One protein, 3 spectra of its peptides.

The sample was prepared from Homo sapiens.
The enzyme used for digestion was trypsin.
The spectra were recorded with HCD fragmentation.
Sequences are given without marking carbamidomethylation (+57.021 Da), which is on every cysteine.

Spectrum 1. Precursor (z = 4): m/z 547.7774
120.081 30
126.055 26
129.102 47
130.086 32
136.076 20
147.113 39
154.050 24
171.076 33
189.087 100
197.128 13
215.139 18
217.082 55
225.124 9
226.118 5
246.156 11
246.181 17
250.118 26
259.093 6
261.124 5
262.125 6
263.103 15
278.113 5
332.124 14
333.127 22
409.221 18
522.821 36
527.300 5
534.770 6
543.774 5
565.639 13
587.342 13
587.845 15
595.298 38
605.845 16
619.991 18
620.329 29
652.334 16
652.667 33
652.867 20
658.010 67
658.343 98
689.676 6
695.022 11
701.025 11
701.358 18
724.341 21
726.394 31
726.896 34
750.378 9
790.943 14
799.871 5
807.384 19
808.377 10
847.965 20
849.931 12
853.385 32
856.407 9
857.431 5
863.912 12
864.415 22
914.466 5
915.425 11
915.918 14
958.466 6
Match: SENYDKFMEKMGVNIVKR - 99%
Fragment assignments:
- 189.09: a2
- 658.34: y16(3+) iso1
- 658.01: y16(3+)
- 217.08: b2
- 522.82: y9(2+)
- 726.90: y12(2+) iso1
- 726.39: y12(2+)
- 120.08: F immonium
- 620.33: y15(3+) iso1
- 136.08: Y immonium
- 652.87: y11(2+)
- 847.97: y14(2+)
- 701.36: y17(3+) iso1
- 619.99: y15(3+)
- 587.85: y10(2+) iso1
- 587.34: y10(2+)
- 565.64: y14(3+)
- 701.03: y17(3+)
- 527.30: y13(3+)

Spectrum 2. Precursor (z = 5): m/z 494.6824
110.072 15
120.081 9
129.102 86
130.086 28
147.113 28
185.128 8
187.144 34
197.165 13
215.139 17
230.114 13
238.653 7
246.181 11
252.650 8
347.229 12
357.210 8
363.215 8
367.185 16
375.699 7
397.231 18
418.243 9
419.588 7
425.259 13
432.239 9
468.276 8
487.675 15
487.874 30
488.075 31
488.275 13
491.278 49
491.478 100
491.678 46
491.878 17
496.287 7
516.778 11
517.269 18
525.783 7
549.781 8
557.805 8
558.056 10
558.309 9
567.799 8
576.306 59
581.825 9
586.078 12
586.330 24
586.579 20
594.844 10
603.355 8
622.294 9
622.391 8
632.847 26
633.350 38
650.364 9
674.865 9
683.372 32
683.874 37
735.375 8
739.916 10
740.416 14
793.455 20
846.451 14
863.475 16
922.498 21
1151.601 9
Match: KLAAHDNLKLTITQEGNKFTVK - 99%
Fragment assignments:
- 491.48: parent-NH3(5+) iso1
- 129.10: y1-H2O
- 576.31: y10(2+)
- 491.28: parent-NH3(5+)
- 491.68: parent-NH3(5+) iso2
- 633.35: y11(2+) iso1
- 683.87: y12(2+) iso1
- 187.14: internal LT-CO
- 683.37: y12(2+)
- 147.11: y1
- 130.09: y1-NH3
- 632.85: y11(2+)
- 922.50: y8
- 793.46: y7
- 397.23: y7(2+)
- 517.27: y9-NH3(2+)
- 491.88: parent-NH3(5+) iso3
- 215.14: internal LT
- 367.19: b7-NH3(2+)
- 863.48: b8
- 110.07: H immonium
- 740.42: y13(2+) iso1
- 846.45: b8-NH3
- 230.11: internal TQ
- 347.23: y3
- 246.18: y2
- 516.78: y9-H2O(2+)
- 594.84: b11-NH3(2+)
- 739.92: y13(2+)
- 674.87: y12-NH3(2+)
- 1151.60: y10
- 432.24: b8(2+)
- 120.08: F immonium
- 650.36: y17(3+)
- 185.13: internal LA
- 567.80: y10-NH3(2+)
- 252.65: b5-NH3(2+)
- 622.39: y5
- 603.36: b11(2+)
- 525.78: y9(2+)
- 496.29: b9(2+)
- 375.70: b7(2+)

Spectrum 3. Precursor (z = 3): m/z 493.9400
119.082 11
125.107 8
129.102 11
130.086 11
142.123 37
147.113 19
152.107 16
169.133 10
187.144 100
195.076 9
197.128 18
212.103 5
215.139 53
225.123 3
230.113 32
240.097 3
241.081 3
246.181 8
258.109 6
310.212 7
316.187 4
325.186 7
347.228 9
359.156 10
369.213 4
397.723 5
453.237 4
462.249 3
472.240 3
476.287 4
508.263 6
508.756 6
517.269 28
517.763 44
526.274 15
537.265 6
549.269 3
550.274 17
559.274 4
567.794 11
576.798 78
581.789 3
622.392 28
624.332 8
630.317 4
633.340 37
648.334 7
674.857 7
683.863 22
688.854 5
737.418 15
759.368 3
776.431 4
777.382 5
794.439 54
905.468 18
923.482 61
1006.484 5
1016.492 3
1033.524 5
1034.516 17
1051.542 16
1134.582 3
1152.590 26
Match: LTITQEGN[Deamidated]KFTVK - 99%
Fragment assignments:
- 187.14: a2
- 576.80: y10(2+)
- 923.48: y8
- 794.44: y7
- 215.14: b2
- 517.76: y9-NH3(2+)
- 633.34: y11(2+)
- 230.11: internal TQ
- 517.27: y9-H2O(2+)
- 622.39: y5
- 1152.59: y10
- 683.86: y12(2+)
- 147.11: y1
- 197.13: b2-H2O
- 905.47: y8-H2O
- 1034.52: y9-NH3
- 1051.54: y9
- 737.42: y6
- 526.27: y9(2+)
- 129.10: y1-H2O
- 567.79: y10-H2O(2+)
- 130.09: y1-NH3
- 359.16: internal TQE
- 347.23: y3
- 246.18: y2
- 624.33: y11-H2O(2+)
- 674.86: y12-H2O(2+)
- 310.21: b3-H2O
- 258.11: internal QE
- 212.10: internal TQ-H2O
- 1033.52: y9-H2O
- 397.72: y7(2+)
- 476.29: y4-H2O
- 453.24: y8-H2O(2+)
- 776.43: y7-H2O
- 369.21: y6(2+)
- 316.19: internal TIT
- 1134.58: y10-H2O
- 462.25: y8(2+)
- 472.24: internal ITQE
- 240.10: internal QE-H2O

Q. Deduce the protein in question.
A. Fatty acid-binding protein, intestinal (FABP2, P12104).

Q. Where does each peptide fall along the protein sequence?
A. SENYDKFMEKMGVNIVKR (12-29), KLAAHDNLKLTITQEGNKFTVK (30-51), LTITQEGNKFTVK (39-51).

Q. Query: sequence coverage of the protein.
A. 40 of its 132 residues (30%).